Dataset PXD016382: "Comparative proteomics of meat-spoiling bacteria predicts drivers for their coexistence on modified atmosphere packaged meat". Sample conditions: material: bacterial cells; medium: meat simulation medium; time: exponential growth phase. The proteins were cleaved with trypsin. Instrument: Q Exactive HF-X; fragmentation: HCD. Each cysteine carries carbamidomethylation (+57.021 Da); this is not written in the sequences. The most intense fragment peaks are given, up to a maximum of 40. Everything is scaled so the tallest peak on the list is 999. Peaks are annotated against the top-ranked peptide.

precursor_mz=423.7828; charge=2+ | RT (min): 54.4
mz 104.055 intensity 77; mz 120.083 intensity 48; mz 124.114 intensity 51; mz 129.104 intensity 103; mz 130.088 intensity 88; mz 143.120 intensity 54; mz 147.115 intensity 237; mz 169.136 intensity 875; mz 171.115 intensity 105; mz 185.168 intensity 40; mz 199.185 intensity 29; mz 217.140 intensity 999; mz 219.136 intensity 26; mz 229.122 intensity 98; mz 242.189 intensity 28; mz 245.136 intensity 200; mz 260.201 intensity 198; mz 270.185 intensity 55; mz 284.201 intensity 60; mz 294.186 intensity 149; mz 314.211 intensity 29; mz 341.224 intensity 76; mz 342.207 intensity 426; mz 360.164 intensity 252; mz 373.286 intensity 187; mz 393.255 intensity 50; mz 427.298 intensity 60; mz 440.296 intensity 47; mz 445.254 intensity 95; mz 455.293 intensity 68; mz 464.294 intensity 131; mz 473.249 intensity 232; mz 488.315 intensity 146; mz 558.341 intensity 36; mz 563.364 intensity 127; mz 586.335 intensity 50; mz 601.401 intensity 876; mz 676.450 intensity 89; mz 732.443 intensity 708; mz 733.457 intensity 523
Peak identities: 120.083 F immonium, 129.104 y(1)-H2O, 130.088 y(1)-NH3, 143.120 a(2), 147.115 y(1), 171.115 b(2), 270.185 int. GLV, 284.201 b(3), 294.186 y(2), 341.224 int. GLVA, 393.255 y(3), 464.294 y(4), 563.364 y(5), 676.450 y(6)
Proposed peptide: LGLVAVFK [0.99]
Formula: C42H71N9O9
Mass error: +16.0 ppm
Share of listed intensity explained: 18%
Backbone bonds with an ion: 6 of 7
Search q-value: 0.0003
From protein: UPF0122 protein BTBSAS_80082 (ylxM, A0A1D2K7J0)
Taxon: Brochothrix thermosphacta
Residues the ladder does not order: L1-G2